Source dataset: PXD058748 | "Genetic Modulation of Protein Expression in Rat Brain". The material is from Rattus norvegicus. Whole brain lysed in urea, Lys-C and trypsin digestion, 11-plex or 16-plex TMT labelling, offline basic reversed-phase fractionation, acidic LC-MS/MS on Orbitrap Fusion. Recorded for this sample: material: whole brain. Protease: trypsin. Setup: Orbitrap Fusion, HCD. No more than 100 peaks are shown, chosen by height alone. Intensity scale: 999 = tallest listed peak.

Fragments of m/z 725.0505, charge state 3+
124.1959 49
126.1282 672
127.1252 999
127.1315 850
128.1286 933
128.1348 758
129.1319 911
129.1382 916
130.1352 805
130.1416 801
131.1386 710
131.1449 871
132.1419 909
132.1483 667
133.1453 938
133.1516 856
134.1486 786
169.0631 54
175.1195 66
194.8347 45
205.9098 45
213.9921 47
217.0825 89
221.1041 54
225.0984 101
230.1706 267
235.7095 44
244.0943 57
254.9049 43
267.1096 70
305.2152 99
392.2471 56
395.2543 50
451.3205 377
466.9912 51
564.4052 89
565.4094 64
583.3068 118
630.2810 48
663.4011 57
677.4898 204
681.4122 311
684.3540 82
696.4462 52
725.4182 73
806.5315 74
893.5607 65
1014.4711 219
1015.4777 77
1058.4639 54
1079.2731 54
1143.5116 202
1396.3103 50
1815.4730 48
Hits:
* [TMTpro]-YDTSQDEHSELLK[TMTpro] | 99%
Mods: a TMTpro tag on the N-terminus and a TMTpro tag on K13 | Chemical formula: C82[13C]14H151N19[15N]4O33 | Calculated monoisotopic mass: 2172.1196 Da | Mass error: +4.6 ppm | Cleavages seen: 9 of 12 | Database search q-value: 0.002 | Source protein: Coiled-coil domain containing 136 (Ccdc136, D4AAR7) | Position in protein: 489-501 | Organism: Rattus norvegicus | Order taken from the database: Y1-D2, S4-D6
Ions assigned: 126.1282 is reporter ion | 127.1252 is reporter ion | 127.1315 is reporter ion | 128.1286 is reporter ion | 128.1348 is reporter ion | 129.1319 is reporter ion | 129.1382 is reporter ion | 130.1352 is reporter ion | 130.1416 is reporter ion | 131.1386 is reporter ion | 131.1449 is reporter ion | 132.1419 is reporter ion | 132.1483 is reporter ion | 133.1453 is reporter ion | 133.1516 is reporter ion | 134.1486 is reporter ion | 217.0825 is int DT | 225.0984 is int HS | 244.0943 is int QD | 267.1096 is int EH | 305.2152 is cleaved tag | 395.2543 is y_4-NH3++ | 451.3205 is y_1 | 564.4052 is y_2 | 565.4094 is y_2 iso1 | 583.3068 is b_2 | 677.4898 is y_3 | 684.3540 is b_3 | 806.5315 is y_4 | 893.5607 is y_5 | 1014.4711 is b_6 | 1015.4777 is b_6 iso1 | 1143.5116 is b_7